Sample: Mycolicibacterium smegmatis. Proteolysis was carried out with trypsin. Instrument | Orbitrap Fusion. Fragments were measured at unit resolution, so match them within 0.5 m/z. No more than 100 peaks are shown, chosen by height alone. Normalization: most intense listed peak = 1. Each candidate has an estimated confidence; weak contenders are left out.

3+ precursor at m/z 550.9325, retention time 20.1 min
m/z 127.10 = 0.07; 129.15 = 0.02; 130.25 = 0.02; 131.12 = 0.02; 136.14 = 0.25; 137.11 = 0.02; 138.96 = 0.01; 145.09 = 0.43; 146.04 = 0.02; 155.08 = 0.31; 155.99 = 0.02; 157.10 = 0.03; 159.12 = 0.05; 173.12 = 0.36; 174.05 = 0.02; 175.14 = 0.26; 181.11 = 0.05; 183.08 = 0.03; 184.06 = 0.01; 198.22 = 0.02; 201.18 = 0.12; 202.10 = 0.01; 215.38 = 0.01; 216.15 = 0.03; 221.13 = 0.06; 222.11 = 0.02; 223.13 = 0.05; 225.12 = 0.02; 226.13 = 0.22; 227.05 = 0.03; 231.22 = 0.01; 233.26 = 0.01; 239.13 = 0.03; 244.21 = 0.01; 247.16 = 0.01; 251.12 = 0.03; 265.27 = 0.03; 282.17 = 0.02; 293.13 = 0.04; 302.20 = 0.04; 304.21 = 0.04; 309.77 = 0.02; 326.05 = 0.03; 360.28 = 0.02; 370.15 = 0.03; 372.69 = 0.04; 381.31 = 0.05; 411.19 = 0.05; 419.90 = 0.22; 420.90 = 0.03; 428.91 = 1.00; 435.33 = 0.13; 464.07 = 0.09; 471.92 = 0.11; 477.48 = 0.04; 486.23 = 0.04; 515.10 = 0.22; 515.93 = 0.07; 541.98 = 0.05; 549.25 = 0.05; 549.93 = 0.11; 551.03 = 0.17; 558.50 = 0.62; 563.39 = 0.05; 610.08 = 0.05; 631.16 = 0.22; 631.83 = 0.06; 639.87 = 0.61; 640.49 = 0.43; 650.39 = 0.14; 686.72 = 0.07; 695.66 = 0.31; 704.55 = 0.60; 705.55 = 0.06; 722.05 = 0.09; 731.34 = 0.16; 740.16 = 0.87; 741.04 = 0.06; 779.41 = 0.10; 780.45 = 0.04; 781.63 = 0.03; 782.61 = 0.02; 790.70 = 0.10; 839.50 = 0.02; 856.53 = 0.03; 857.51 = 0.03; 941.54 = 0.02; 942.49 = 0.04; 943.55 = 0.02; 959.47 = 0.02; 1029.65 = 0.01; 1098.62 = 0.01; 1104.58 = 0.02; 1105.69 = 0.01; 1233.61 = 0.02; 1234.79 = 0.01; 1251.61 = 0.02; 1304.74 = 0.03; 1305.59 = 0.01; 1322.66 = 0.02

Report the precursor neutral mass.
1649.776 Da, obtained as 3 × (m/z − 1.00728).

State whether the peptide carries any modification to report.
No modification to report.

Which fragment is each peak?
immonium Y 136.14, a2+ 145.09, b2-H2O+ 155.08, b2+ 173.12, y1+ 175.14, a3+ 216.15, b3-H2O+ 226.13, y5++ 309.77, y6++ 360.28, y7-H2O++ 419.90, y7++ 428.91, y12-H2O+++ 464.07, y8++ 486.23, y9++ 515.10, y10++ 558.50, y11-H2O++ or y11-NH3++ 631.16, y11++ 639.87, y12++ 704.55, y13-NH3++ or y13-H2O++ 731.34, y13++ 740.16, y14++ 790.70, y7+ 856.53

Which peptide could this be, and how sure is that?
ATAEYSGDHTSSIRR (confidence 99%)

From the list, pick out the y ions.
y1, y5, y6, y7, y8, y9, y10, y11, y12, y13 and y14.

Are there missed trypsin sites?
1 found, after R14.